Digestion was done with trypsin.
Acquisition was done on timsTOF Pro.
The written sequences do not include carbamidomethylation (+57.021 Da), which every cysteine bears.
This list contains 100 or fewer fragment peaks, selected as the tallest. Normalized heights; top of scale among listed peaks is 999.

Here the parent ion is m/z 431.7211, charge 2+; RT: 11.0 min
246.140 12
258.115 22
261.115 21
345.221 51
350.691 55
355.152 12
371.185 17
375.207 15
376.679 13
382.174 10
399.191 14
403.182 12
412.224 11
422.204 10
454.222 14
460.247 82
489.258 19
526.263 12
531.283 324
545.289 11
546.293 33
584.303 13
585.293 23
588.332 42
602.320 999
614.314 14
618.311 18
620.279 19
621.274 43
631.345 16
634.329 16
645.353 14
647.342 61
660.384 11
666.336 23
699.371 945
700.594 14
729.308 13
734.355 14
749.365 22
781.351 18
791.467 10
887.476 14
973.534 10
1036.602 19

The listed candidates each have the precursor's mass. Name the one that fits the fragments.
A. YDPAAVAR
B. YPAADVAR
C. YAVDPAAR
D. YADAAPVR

B fits best. Matched ions (b and y): 2 for A, 5 for B, 1 for C and 1 for D.

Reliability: almost certain
Fragment annotation: y3 (345.22) | PAADV internal (454.22) | y4 (460.25) | y5 (531.28) | y6-NH3 (585.29) | y6 (602.32) | y7 (699.37)